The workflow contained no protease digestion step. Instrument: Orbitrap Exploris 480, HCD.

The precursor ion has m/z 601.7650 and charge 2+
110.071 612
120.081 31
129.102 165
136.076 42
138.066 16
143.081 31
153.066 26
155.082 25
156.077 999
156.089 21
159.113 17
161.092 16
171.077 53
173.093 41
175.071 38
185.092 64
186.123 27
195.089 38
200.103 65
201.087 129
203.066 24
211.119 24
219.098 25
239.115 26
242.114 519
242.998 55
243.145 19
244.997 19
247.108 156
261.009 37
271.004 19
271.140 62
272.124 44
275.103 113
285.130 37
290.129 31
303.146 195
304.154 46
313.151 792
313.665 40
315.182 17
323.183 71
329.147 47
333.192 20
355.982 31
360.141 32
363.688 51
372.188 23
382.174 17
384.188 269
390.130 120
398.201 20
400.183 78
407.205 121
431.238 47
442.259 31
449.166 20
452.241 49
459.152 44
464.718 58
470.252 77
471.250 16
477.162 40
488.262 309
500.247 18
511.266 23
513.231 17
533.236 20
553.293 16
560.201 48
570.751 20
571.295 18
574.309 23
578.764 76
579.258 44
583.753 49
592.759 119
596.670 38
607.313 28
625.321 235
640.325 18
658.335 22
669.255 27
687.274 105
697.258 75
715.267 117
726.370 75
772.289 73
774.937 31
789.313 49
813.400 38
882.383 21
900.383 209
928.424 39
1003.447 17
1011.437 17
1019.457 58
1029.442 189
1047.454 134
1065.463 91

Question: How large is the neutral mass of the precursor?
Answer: (m/z − 1.00728) × 2 = 1201.515 Da.

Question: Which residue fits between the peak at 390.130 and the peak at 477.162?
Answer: The interval measures 87.032 and matches serine (S), residue mass 87.032.

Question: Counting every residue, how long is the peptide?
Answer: 10 residues.

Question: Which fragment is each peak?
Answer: 156.08 y1, 110.07 immonium H, 488.26 y4, 625.32 y5, 900.38 b8, 303.15 y2, 1029.44 b9-H2O, 247.11 a2, 1047.45 b9, 407.21 y7++, 390.13 b3, 592.76 precursor-H2O++, 715.27 b6, 275.10 b2, 687.27 a6, 470.25 y4-H2O, 726.37 y6, 697.26 b6-H2O, 772.29 b7, 323.18 int. HGK, 1019.46 a9, 464.72 y8++, 363.69 y6++, 560.20 b5-H2O, 431.24 y3, 459.15 b4-H2O, 136.08 immonium Y, 477.16 b4, 928.42 y8, 813.40 y7, 195.09 int. HG, 175.07 int. DS-CO, 120.08 immonium F, 186.12 int. GK, 239.12 int. TH, 211.12 int. TH-CO, 203.07 int. DS, 398.20 y7-H2O++, 333.19 int. GKF, 449.17 a4, 138.07 y1-H2O

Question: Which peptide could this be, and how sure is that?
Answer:
1. [Gln->pyro-Glu]-QYDSTHGKFH (0.99)

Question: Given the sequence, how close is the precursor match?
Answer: Calculated m/z: 601.7649; error: +0.2 ppm.

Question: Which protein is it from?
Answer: Glyceraldehyde-3-phosphate dehydrogenase (GAPDH, P04406, Homo sapiens), residues 48 to 57.

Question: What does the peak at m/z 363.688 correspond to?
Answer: Ion: y6++. m/z: 363.688. Corresponds to the last 6 residues (THGKFH), charge 2+.

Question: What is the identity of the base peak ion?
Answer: You are looking at y1 at m/z 156.077, which corresponds to the last residue (H), charge 1+.